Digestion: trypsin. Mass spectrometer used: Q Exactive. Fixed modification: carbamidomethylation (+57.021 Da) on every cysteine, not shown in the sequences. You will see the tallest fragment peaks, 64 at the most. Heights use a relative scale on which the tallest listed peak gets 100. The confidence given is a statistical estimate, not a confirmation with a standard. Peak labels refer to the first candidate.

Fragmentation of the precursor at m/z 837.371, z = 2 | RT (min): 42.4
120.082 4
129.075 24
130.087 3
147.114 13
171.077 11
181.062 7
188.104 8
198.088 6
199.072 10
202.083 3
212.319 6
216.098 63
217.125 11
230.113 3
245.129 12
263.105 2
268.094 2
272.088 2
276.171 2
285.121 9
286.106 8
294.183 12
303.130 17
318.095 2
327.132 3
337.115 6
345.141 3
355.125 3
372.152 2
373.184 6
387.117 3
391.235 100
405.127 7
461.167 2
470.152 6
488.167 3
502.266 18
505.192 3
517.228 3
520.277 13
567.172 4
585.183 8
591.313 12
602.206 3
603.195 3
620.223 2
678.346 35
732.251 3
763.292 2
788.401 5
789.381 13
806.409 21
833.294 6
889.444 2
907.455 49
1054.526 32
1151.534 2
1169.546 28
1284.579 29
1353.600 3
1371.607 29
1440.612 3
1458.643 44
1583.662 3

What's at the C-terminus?
K = lysine.

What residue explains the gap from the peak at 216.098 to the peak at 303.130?
Delta = 87.032; match: serine (S) (residue mass 87.032).

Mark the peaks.
y1 +K	147.11
y2 +F	294.18
y3 +P	391.24
y4 +E	520.28
y5 +A	591.31
y6 +S	678.35
y7 +Q	806.41
y8 +T	907.46
y9 +F	1054.53
y10 +D	1169.55
y11 +D	1284.58
y12 +S	1371.61
y13 +S	1458.64
b2 +TN	216.10
b3 +S	303.13
b5 +SD	505.19
b6 +D	620.22
y1-NH3	130.09
y2-H2O	276.17
y4-H2O	502.27
y7-H2O	788.40
y7-NH3	789.38
y8-H2O	889.44
y10-H2O	1151.53
y12-H2O	1353.60
y13-H2O	1440.61
b2-H2O	198.09
b2-NH3	199.07
b3-H2O	285.12
b3-NH3	286.11
b4-H2O	372.15
b5-NH3	488.17
b6-H2O	602.21
b6-NH3	603.20
a2	188.10
internal NS	202.08
internal TQ	230.11
internal PF	245.13
internal DF	263.11
internal SDD	318.10
internal SSDD	405.13
imm F	120.08

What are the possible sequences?
#1 TNSSDDFTQSAEPFK	near certain, 99%

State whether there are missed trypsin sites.
None.

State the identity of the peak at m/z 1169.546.
m/z 1169.546: y10, the last 10 residues (DFTQSAEPFK), charge 1+.

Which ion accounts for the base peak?
The ion observed at m/z 391.235 is y3. It represents the last 3 residues (PFK), charge 1+.

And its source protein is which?
Pyridoxine/pyridoxamine 5'-phosphate oxidase (pdxH, Q57EU9), residues 7 to 21.